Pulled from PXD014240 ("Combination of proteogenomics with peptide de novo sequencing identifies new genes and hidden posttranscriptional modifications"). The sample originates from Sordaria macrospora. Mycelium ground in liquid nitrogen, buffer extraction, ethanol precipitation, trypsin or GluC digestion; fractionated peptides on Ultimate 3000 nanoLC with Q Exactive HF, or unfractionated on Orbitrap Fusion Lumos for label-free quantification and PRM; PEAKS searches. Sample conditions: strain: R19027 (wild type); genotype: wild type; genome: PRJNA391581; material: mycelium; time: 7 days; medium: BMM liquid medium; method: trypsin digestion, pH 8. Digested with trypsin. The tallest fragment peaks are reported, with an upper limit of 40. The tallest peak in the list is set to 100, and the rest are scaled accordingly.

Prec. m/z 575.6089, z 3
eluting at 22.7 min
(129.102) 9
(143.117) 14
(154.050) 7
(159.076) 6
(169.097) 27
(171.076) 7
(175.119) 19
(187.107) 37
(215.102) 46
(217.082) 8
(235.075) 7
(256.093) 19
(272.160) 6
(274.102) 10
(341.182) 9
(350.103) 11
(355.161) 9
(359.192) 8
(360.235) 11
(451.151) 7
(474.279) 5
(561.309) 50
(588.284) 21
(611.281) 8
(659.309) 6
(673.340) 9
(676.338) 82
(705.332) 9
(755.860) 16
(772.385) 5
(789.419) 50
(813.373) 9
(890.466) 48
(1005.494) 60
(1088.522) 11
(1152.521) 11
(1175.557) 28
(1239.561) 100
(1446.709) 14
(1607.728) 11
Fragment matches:
mz,ion
175.119,y1
360.235,y3
474.279,y4
561.309,y5
676.338,y6
789.419,y7
890.466,y8
1005.494,y9
1152.521,y10
1239.561,y11
705.332,y13^2+
755.860,y14^2+
813.373,y15^2+
215.102,b2
659.309,y6-NH3
1175.557,y11-CH4SO
611.281,y11-H2O^2+
673.340,y13-CH4SO^2+
1446.709,y14-CH4SO
1607.728,y15-H2O
355.161,b4-H2O
187.107,a2
159.076,TG internal
217.082,DT internal
235.075,SM[Oxidation] internal
256.093,DTG-H2O internal
272.160,TGI internal
274.102,DTG internal
350.103,SM[Oxidation]D internal
359.192,TGIS internal
451.151,SM[Oxidation]DT internal
Peptide matches:
1. VDTGISM[Oxidation]DTLDSNGKR - firm, 99%
Calculated monoisotopic mass: 1723.8047 Da | Error: +0.1 ppm | Share of listed intensity explained: 87% | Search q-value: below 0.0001 | Source protein: GB1/RHD3-type G domain-containing protein (SEY1, A0A8S8ZF01) | Protein positions: 835-850 | Precursor neutral mass: 1723.805 Da | Order taken from the database: G4-I5, G14-K15